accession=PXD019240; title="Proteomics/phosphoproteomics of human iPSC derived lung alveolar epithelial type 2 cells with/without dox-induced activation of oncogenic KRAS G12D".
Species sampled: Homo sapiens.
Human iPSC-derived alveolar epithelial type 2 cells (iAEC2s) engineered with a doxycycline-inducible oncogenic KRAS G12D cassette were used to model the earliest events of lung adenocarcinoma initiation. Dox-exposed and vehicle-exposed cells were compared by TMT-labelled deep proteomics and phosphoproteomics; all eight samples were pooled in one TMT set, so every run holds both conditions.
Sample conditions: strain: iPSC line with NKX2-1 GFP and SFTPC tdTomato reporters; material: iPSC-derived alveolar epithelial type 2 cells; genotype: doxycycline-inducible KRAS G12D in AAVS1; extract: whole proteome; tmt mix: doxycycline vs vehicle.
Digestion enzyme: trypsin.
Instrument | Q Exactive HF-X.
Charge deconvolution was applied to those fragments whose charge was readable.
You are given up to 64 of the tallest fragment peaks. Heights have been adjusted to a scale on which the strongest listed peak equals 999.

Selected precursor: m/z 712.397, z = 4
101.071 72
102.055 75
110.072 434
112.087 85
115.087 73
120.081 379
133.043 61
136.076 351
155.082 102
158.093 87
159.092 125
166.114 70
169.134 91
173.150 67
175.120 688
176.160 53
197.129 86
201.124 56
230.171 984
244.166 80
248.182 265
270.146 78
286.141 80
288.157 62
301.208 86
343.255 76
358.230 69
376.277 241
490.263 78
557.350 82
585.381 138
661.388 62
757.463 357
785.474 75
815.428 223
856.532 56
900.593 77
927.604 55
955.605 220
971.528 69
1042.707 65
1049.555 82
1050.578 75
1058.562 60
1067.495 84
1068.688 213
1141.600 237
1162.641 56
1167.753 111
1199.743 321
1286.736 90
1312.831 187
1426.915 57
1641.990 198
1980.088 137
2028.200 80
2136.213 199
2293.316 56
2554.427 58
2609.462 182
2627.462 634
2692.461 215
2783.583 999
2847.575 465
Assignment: [+229.1629]-ALEK[+229.1629]GIEILTDM[+15.9949]SRPVELSDR
Confidence in the match: high, 99%
Lower-ranked matches: none in contention
Modified residues: a TMT 6/10/11-plex tag on the N-terminus, a TMT 6/10/11-plex tag on K4 and oxidation on M12
Chemical formula: C117[13C]8H214N30[15N]2O40S
Calculated mass: 2845.5625 Da
Share of listed intensity explained: 31%
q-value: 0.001
Protein match: T-complex protein 1 subunit delta (CCT4, P50991)
Neutral mass: 2845.559 Da
Order not fixed by the main ion series: L2-K4, G5-E7, L9-D11, P15-E17, L18-D20
Marked peaks:
m/z 230.171: cleaved tag
m/z 175.120: y1
m/z 1199.743: b7
m/z 1141.600: y10-CH4SO
m/z 815.428: y7
m/z 1641.990: b11
m/z 1312.831: b8
m/z 158.093: y1-NH3
m/z 301.208: b1
m/z 112.087: imm(R-NH3)
m/z 490.263: y4
m/z 900.593: b4
m/z 102.055: imm(E)
m/z 971.528: y8
m/z 1058.562: y9
m/z 2293.316: b17-CH4SO